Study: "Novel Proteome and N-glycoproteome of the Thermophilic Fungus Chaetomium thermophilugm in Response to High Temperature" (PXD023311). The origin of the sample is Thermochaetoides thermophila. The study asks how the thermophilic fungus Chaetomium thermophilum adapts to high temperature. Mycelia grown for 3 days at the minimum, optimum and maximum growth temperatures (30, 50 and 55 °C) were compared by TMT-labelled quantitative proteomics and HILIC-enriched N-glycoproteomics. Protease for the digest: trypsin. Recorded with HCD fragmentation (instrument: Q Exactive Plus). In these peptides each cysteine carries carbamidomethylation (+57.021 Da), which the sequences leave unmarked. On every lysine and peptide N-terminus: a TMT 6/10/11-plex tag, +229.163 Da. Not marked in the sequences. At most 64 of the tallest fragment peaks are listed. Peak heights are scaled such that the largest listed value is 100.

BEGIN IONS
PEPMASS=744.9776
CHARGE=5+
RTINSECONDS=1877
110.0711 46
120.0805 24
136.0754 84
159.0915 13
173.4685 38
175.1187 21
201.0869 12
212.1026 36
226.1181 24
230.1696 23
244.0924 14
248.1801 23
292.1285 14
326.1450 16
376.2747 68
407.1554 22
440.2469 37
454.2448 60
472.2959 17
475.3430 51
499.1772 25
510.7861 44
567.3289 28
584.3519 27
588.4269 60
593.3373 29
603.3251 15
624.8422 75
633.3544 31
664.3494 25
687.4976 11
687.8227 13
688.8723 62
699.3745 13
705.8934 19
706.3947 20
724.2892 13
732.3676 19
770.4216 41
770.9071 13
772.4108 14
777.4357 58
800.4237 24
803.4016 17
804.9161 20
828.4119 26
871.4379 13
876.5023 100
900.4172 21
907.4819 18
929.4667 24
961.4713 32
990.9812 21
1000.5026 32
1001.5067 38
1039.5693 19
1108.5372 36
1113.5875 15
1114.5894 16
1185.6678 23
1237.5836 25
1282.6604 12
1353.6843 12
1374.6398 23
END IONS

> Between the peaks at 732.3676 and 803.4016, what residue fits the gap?
Delta = 71.0340; match: alanine (A) (residue mass 71.0371).

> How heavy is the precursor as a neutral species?
3719.852 Da, obtained as 5 × (m/z − 1.00728).

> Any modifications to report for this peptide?
No.

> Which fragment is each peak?
110.07 imm. H
120.08 imm. F
136.08 imm. Y
159.09 imm. W
175.12 y1
201.09 AE internal
212.10 PN internal
230.17 tag ion
244.09 DQ internal
292.13 QY internal
326.15 NPN internal
407.16 DQY internal
454.24 b6²⁺
472.30 b2
510.79 b7²⁺
567.33 b8²⁺
603.33 y4
624.84 b9²⁺
687.82 y11²⁺
688.87 b10²⁺
732.37 y5
770.42 b5
803.40 y6
804.92 b12-H2O²⁺
828.41 y14²⁺
907.48 b6
961.47 y8
990.98 y17²⁺
1108.54 y9
1237.58 y10
1374.64 y11

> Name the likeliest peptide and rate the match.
{"EIPNSHILDQYSNPNNPLAHEFGTAEEIWR": "probable, 90%"}